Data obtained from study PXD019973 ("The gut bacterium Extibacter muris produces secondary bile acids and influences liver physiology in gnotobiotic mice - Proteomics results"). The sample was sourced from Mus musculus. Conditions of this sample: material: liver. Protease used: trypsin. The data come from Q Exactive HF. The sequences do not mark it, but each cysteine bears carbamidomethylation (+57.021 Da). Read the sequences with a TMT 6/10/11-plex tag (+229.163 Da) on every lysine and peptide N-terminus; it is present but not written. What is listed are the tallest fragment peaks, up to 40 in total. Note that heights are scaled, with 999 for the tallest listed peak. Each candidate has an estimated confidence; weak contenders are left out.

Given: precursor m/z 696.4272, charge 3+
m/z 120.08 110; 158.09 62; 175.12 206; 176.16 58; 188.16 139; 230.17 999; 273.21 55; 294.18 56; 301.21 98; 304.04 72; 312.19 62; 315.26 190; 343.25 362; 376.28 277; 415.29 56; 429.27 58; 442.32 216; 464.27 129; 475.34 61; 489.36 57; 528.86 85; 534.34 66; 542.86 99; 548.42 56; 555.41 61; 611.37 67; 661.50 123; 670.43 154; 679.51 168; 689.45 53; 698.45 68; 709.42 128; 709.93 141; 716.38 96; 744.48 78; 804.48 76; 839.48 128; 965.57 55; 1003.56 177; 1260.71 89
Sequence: LVIN(deam)GKPITIFQER
Match probability: 99%
Competing matches: none found
Modifications: deamidation on N4
Molecular formula: C91[13C]8H165N21[15N]2O25
Intensity explained: 61%
Backbone bonds with an ion: 7 of 13
Interpreted peaks:
175.12	y1+
1003.56	y8+
709.42	y10++
343.25	b1+
442.32	b2+
555.41	b3+
670.43	b4+
542.86	b6++
698.45	b9++
158.09	y1-NH3+
534.34	b6-NH3++
689.45	b9-H2O++
315.26	a1+
294.18	internal-PIT-H2O
312.19	internal-PIT
120.08	F immonium
230.17	whole tag
709.93	y10++ iso1